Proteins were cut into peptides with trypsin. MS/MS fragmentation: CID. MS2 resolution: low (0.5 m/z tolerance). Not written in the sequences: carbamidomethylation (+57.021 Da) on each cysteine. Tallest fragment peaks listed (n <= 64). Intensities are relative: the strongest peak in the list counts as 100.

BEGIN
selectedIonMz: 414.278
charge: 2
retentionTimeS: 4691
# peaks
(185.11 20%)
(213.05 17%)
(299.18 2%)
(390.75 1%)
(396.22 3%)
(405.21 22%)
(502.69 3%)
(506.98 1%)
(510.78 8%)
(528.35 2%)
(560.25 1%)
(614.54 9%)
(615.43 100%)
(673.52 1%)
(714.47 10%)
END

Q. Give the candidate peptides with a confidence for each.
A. IVSFLIK(+8) (secure)

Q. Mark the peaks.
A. a2 (185.11) | b2 (213.05) | y5-18(2+) (299.18) | precursor-18(2+) (405.21) | b5 (560.25) | y5 (615.43) | b6 (673.52) | y6 (714.47)

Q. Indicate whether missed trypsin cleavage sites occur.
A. It has none.

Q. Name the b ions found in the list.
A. b2, b5 and b6.

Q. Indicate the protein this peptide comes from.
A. cysteine-S-conjugate beta-lyase (NWMN_0350, A0A0H3K6W7), residues 260 to 266.

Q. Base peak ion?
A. m/z 615.43 is y5: the last 5 residues (SFLIK), charge 1+.